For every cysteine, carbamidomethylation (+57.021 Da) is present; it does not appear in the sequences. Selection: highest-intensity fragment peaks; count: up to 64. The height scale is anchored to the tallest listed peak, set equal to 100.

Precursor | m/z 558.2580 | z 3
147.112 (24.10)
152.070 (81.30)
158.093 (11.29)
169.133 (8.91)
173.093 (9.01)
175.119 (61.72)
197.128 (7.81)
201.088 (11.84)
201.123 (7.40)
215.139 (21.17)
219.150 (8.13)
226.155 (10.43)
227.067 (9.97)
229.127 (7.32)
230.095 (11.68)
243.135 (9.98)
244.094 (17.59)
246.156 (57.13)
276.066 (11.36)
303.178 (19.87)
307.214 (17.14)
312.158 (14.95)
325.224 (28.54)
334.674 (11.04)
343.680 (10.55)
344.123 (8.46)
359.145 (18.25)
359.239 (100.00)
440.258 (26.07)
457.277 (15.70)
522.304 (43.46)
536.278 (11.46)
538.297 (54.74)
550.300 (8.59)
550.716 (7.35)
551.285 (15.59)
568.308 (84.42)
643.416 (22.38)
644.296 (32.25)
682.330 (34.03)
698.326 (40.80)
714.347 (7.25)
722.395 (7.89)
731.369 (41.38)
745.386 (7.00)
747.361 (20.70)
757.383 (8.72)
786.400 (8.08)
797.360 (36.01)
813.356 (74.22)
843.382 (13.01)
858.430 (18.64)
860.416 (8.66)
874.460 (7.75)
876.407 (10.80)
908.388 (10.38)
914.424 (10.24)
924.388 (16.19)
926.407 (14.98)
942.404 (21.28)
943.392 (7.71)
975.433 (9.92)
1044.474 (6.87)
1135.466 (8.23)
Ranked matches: no confident match

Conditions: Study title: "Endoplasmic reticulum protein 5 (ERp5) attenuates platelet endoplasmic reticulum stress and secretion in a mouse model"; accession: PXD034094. The sample was prepared from Mus musculus. The study asks how loss of the intracellular protein disulphide isomerase ERp5 (Pdia6) affects platelet ER stress and secretion, using mice with a platelet-specific ERp5 knockout (Pf4Cre+/ERp5fl/fl) and wild-type controls. Platelet lysates and thrombin-activated releasates were profiled by label-free proteomics. Conditions of this sample: genotype: wild type; material: platelet releasate; treatment: thrombin 0.5 U/ml; time: 5 min; sex: male. Digested with trypsin. Setup: Q Exactive HF, HCD.